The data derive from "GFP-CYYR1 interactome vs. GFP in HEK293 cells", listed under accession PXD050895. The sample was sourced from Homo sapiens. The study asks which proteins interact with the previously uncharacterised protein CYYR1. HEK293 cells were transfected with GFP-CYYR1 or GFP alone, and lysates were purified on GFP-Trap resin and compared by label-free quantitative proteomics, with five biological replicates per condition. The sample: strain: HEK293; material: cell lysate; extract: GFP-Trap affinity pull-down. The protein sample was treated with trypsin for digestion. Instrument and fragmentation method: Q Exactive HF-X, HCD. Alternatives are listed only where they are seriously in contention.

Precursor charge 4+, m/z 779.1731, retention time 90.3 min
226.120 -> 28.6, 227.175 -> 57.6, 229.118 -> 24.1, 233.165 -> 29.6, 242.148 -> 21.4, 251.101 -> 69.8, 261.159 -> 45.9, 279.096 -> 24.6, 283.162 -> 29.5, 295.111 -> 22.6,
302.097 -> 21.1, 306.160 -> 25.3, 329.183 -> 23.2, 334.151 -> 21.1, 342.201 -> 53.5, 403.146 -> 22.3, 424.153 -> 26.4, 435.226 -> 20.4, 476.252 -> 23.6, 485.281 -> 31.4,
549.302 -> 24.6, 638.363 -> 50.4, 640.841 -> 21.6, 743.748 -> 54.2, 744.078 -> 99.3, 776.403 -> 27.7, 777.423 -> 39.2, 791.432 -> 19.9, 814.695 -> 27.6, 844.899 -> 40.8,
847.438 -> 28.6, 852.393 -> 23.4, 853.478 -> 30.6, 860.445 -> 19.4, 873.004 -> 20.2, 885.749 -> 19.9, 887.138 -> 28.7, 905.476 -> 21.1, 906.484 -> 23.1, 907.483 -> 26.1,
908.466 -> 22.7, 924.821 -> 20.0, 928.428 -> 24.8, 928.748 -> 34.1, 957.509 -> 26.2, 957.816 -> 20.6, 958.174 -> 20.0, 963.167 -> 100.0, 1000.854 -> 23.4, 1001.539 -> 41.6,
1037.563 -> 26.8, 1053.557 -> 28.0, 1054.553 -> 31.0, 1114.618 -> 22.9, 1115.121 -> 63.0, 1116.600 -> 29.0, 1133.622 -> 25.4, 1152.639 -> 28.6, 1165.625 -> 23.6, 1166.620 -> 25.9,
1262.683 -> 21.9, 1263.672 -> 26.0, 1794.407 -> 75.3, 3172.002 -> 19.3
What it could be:
#1 IIDISDVFRNTEIGFLQDALSKPHGTVK	90%
Theoretical neutral mass: 3112.6557 Da; Precursor error: +2.4 ppm; Cleavages seen: 8 of 27; Source protein: Aspartate--tRNA ligase, mitochondrial (DARS2, Q6PI48); Location: 341-368; Residues whose order the peaks leave open: S5-L16, D18-L20, S21-K22, P23-K28
Interpreted peaks:
226.120 -> 28.6 (?), 227.175 -> 57.6 (b2), 229.118 -> 24.1 (?), 233.165 -> 29.6 (?), 242.148 -> 21.4 (?), 251.101 -> 69.8 (?), 261.159 -> 45.9 (?), 279.096 -> 24.6 (?), 283.162 -> 29.5 (?), 295.111 -> 22.6 (?),
302.097 -> 21.1 (?), 306.160 -> 25.3 (?), 329.183 -> 23.2 (?), 334.151 -> 21.1 (?), 342.201 -> 53.5 (b3), 403.146 -> 22.3 (?), 424.153 -> 26.4 (?), 435.226 -> 20.4 (?), 476.252 -> 23.6 (?), 485.281 -> 31.4 (?),
549.302 -> 24.6 (?), 638.363 -> 50.4 (y6), 640.841 -> 21.6 (y12(2+)), 743.748 -> 54.2 (?), 744.078 -> 99.3 (?), 776.403 -> 27.7 (?), 777.423 -> 39.2 (?), 791.432 -> 19.9 (?), 814.695 -> 27.6 (?), 844.899 -> 40.8 (?),
847.438 -> 28.6 (?), 852.393 -> 23.4 (?), 853.478 -> 30.6 (y8), 860.445 -> 19.4 (?), 873.004 -> 20.2 (?), 885.749 -> 19.9 (?), 887.138 -> 28.7 (y24(3+)), 905.476 -> 21.1 (?), 906.484 -> 23.1 (?), 907.483 -> 26.1 (?),
908.466 -> 22.7 (?), 924.821 -> 20.0 (y25(3+)), 928.428 -> 24.8 (?), 928.748 -> 34.1 (?), 957.509 -> 26.2 (?), 957.816 -> 20.6 (?), 958.174 -> 20.0 (?), 963.167 -> 100.0 (y26(3+)), 1000.854 -> 23.4 (y27(3+)), 1001.539 -> 41.6 (?),
1037.563 -> 26.8 (?), 1053.557 -> 28.0 (?), 1054.553 -> 31.0 (?), 1114.618 -> 22.9 (?), 1115.121 -> 63.0 (?), 1116.600 -> 29.0 (?), 1133.622 -> 25.4 (?), 1152.639 -> 28.6 (y11), 1165.625 -> 23.6 (b21-H2O(2+)), 1166.620 -> 25.9 (?),
1262.683 -> 21.9 (y12-H2O), 1263.672 -> 26.0 (y12-NH3), 1794.407 -> 75.3 (?), 3172.002 -> 19.3 (?)